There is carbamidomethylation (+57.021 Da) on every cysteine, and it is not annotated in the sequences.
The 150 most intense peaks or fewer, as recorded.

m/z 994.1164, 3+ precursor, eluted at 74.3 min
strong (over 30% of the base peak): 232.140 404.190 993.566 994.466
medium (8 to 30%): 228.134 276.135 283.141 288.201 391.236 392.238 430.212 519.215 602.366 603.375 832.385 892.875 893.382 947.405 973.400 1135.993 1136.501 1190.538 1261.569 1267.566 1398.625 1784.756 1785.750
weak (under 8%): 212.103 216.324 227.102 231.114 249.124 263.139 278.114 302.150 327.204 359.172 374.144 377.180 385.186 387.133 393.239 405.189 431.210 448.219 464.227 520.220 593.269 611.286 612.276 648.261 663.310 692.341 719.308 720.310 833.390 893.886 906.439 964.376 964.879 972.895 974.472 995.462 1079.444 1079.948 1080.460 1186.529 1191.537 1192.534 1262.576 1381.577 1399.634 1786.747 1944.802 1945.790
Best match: GAFTAYVINVCPECHAGSVDLAEN[Deamidated]GDGR
Est. probability: 99%
Modifications: deamidation on N24
Chemical formula: C125H190N36O45S2
Precursor error: +4.9 ppm
Intensity explained: 60%
Bond coverage: 18 of 27
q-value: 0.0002
From protein: Uncharacterized protein (DPMN_131114, A0A9D4H414)
Organism: Dreissena polymorpha
Measured neutral mass: 2979.327 Da
Residues whose order the peaks leave open: G1-F3, N9-V10, P12-C14, G17-V19, G25-D26, G27-R28
Peak annotations: int. PE at 227.102; int. IN at 228.134; int. FT-H2O at 231.114; y2 at 232.140; int. FT at 249.124; int. YV at 263.139; b3 at 276.135; int. VIN at 327.204; b4-H2O at 359.172; b4 at 377.180; int. CPE at 387.133; y4 at 404.190; y4 isotope at 405.189; b5-H2O at 430.212; b5 at 448.219; y5 at 519.215; y5 isotope at 520.220; b6-H2O at 593.269; b6 at 611.286; y6 at 648.261; b7-H2O at 692.341; y7 at 719.308; y7 isotope at 720.310; y8 at 832.385; y8 isotope at 833.390; y17^2 at 892.875; y17^2 isotope at 893.382; y17^2 2nd isotope at 893.886; y9 at 947.405; y18-NH3^2 at 964.376; y18-NH3^2 isotope at 964.879; y18^2 at 972.895; y18^2 isotope at 973.400; y20^2 at 1079.444; y20^2 isotope at 1079.948; y21^2 at 1135.993; y21^2 isotope at 1136.501; y12 at 1190.538; y12 isotope at 1191.537; y12 2nd isotope at 1192.534; y13 at 1261.569; y13 isotope at 1262.576; y14-NH3 at 1381.577; y14 at 1398.625; y14 isotope at 1399.634; y17 at 1784.756; y17 isotope at 1785.750; y17 2nd isotope at 1786.747; y18 at 1944.802; y18 isotope at 1945.790

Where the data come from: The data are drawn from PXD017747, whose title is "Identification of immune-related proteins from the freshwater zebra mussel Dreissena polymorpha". The biological source of the sample is Dreissena polymorpha. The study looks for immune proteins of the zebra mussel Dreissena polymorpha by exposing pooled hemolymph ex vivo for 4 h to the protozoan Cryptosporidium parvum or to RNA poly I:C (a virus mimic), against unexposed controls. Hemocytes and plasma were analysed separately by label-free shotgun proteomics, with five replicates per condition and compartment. The protein sample was treated with trypsin for digestion. Which instrument? Q Exactive HF.